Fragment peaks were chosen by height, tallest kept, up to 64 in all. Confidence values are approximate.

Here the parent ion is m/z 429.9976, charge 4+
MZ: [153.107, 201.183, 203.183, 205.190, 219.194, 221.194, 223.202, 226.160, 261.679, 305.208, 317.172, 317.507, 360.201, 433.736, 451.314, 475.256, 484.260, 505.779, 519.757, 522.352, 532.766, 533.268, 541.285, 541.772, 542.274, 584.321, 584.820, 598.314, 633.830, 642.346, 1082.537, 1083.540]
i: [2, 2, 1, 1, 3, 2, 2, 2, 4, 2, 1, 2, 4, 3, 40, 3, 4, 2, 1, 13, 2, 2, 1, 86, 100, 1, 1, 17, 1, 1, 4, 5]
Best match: [iTRAQ8plex]-REEFTDLAK[iTRAQ8plex] [confident]
Monoisotopic mass: 1715.9668 Da | Error: -3.2 ppm | Explained intensity: 92% | Cleavages seen: 6 of 8 | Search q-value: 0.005 | Protein: Elongation factor Ts, chloroplastic (tsf, Q9TK50) | Measured neutral mass: 1715.961 Da
Interpreted peaks: 226.160 [y1(2+)], 261.679 [y2(2+)], 360.201 [b3(2+)], 433.736 [b4(2+)], 451.314 [y1], 475.256 [b5-H2O(2+)], 484.260 [b5(2+)], 522.352 [y2], 532.766 [b6-H2O(2+)], 533.268 [b6-H2O(2+)+i], 541.772 [b6(2+)], 542.274 [b6(2+)+i], 598.314 [b7(2+)], 633.830 [b8(2+)], 1082.537 [b6], 1083.540 [b6+i]

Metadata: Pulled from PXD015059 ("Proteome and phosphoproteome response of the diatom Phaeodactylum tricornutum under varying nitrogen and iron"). Taxonomy: Phaeodactylum tricornutum. Experimental condition: material: cells. Peptides were generated by digestion with trypsin. Data were collected on LTQ Orbitrap Velos.